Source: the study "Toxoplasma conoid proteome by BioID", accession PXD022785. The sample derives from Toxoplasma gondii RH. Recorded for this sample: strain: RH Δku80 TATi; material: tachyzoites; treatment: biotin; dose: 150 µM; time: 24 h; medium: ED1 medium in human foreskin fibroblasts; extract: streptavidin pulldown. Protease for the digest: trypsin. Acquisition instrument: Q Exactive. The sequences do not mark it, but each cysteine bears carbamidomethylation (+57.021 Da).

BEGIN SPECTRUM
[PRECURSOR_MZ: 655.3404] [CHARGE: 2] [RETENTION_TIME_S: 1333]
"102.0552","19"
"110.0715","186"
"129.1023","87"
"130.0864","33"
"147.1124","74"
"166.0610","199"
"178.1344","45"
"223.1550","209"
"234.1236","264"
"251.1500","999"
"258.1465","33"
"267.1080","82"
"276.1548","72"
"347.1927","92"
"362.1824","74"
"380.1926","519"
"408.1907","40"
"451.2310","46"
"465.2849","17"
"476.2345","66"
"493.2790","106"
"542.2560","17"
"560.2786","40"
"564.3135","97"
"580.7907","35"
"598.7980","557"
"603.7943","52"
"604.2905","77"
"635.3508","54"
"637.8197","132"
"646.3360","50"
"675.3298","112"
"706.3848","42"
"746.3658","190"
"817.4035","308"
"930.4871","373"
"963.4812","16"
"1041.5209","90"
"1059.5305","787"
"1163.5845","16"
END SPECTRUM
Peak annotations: 102.0552 is immonium E, 110.0715 is immonium H, 129.1023 is y1-H2O, 130.0864 is y1-NH3, 147.1124 is y1, 223.1550 is a2, 251.1500 is b2, 258.1465 is y2-H2O, 267.1080 is int. HE, 276.1548 is y2, 347.1927 is y3, 362.1824 is b3-H2O, 380.1926 is b3, 451.2310 is int. HELA, 465.2849 is a4, 476.2345 is y4, 493.2790 is b4, 564.3135 is b5, 598.7980 is y11++, 604.2905 is y5, 635.3508 is b6, 646.3360 is parent-H2O++, 675.3298 is y6, 706.3848 is b7, 746.3658 is y7, 817.4035 is y8, 930.4871 is y9, 963.4812 is b9, 1041.5209 is y10-H2O, 1059.5305 is y10
Match: LHELAAAQEAEK
Match confidence: 0.99
Chemical formula: C56H92N16O20 | Calculated monoisotopic mass: 1308.6674 Da | Intensity explained: 87% | Bonds covered: 11 of 11 | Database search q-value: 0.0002 | Stretches of unproven order: none